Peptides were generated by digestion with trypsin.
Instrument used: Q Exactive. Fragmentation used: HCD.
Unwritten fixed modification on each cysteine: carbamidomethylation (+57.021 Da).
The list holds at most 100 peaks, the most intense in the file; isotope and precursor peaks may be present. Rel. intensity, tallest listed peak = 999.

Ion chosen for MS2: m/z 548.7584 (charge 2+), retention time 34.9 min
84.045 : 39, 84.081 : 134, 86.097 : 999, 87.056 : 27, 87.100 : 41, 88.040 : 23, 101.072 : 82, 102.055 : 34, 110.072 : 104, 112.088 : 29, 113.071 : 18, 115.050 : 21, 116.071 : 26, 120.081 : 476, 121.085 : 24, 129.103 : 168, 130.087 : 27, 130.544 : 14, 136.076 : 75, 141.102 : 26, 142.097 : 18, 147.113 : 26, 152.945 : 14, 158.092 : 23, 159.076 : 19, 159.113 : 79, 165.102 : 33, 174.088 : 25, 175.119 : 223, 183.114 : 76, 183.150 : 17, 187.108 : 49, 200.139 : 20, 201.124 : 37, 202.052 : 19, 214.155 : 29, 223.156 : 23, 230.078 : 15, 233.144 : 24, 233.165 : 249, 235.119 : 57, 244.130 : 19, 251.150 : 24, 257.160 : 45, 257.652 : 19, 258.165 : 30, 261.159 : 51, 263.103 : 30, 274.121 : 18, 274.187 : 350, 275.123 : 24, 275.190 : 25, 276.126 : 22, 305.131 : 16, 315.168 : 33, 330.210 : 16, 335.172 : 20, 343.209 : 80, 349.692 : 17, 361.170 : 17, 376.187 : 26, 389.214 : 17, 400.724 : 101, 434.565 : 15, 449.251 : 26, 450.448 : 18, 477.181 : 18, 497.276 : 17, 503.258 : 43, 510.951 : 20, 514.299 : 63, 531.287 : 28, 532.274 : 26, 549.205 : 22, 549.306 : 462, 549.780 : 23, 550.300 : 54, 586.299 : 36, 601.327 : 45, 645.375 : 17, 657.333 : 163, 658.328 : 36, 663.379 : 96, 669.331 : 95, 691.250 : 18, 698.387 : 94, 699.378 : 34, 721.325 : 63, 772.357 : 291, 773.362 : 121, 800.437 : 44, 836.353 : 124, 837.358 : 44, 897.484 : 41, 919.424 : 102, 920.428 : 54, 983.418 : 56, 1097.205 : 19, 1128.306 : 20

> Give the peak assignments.
86.097 immonium L/I, 87.056 immonium N, 87.100 immonium L/I iso1, 88.040 immonium D, 112.088 immonium R-NH3, 120.081 immonium F, 121.085 immonium F iso1, 158.092 y1-NH3, 175.119 y1, 230.078 ND internal, 233.165 a2, 257.160 y2-NH3, 261.159 b2, 263.103 FD internal, 274.187 y2, 275.190 y2 iso1, 361.170 y6++, 376.187 b3, 389.214 y3, 503.258 y4, 586.299 y5-CH4SO, 657.333 y6-CH4SO, 721.325 y6, 772.357 y7-CH4SO, 773.362 y7-CH4SO iso1, 836.353 y7, 837.358 y7 iso1, 919.424 y8-CH4SO, 920.428 y8-CH4SO iso1, 983.418 y8

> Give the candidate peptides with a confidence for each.
IFDAM(+15.99)NDVR
Probability correct: 0.99

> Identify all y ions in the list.
y1, y2, y3, y4, y6, y7 and y8.

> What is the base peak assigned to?
m/z: 86.097 | Ion: immonium L/I | Description: the immonium ion of leucine or isoleucine